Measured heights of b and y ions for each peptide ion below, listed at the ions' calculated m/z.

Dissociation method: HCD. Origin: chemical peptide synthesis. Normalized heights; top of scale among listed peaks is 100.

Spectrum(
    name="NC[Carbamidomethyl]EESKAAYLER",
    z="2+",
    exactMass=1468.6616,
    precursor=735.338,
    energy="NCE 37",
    mass_to_charge=[175.119, 275.081, 304.162, 404.123, 417.246, 533.166, 580.309, 598.301, 651.346, 678.317, 722.383, 850.478, 937.510, 1066.553, 1195.595],
    h=[86, 53, 7, 27, 18, 3, 28, 3, 58, 14, 100, 33, 75, 47, 40],
    label=["y1", "b2", "y2", "b3", "y3", "b4", "y4", "y10(2+)", "y5", "y11(2+)", "y6", "y7", "y8", "y9", "y10"]
)

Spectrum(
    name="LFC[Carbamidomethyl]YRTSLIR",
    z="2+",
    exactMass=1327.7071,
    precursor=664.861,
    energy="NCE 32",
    mass_to_charge=[175.119, 261.160, 288.203, 373.238, 401.287, 421.190, 454.769, 464.721, 488.319, 521.263, 534.785, 577.805, 589.367, 608.319, 740.355, 841.403, 908.531, 928.435, 1041.519, 1068.562, 1154.603],
    h=[100, 16, 4, 1, 4, 13, 9, 3, 9, 3, 7, 2, 21, 8, 6, 1, 2, 9, 26, 2, 30],
    label=["y1", "b2", "y2", "y6(2+)", "y3", "b3", "y7(2+)", "b7(2+)", "y4", "b8(2+)", "y8(2+)", "b9(2+)", "y5", "y9(2+)", "b5", "b6", "y7", "b7", "b8", "y8", "b9"]
)

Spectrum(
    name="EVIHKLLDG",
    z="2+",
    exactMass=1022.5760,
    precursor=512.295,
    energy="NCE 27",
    mass_to_charge=[191.066, 229.118, 304.150, 341.698, 342.202, 360.724, 398.240, 417.266, 447.774, 474.779, 479.261, 545.329, 607.356, 682.388, 720.440, 795.472, 833.524],
    h=[40, 66, 9, 43, 17, 9, 100, 9, 17, 34, 9, 37, 11, 51, 17, 31, 9],
    label=["y2", "b2", "y3", "y6(2+)", "b3", "b6(2+)", "y7(2+)", "b7(2+)", "y8(2+)", "b8(2+)", "b4", "y5", "b5", "y6", "b6", "y7", "b7"]
)